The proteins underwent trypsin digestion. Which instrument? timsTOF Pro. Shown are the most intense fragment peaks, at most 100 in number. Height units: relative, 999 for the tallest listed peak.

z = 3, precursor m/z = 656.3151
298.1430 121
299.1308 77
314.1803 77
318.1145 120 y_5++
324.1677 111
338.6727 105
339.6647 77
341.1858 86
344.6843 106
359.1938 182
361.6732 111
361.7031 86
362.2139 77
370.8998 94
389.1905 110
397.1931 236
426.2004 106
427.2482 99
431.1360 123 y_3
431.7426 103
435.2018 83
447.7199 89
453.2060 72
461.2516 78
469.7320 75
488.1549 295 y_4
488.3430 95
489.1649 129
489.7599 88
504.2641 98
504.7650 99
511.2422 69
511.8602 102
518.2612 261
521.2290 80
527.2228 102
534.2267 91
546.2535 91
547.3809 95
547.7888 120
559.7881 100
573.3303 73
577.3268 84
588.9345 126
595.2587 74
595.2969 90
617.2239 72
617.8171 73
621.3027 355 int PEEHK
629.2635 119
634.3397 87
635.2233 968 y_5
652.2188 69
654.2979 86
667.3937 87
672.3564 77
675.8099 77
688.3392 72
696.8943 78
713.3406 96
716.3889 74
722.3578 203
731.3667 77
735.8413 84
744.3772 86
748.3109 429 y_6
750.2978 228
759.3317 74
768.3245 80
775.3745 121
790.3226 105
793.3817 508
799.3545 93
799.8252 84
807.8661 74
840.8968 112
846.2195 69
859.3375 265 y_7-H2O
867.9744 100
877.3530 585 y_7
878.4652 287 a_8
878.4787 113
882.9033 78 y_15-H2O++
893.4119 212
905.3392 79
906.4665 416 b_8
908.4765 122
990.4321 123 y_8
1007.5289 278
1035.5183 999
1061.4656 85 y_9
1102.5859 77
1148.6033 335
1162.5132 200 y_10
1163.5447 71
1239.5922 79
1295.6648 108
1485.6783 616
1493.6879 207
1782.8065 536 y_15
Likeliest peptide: AIPEEHKTALELFGC(cam)DH (very high)
Error: -1.0 ppm
Intensity explained: 31%
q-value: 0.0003
Measured neutral mass: 1965.923 Da
Residues whose order the peaks leave open: A1-I2, P3-K7, C15-H17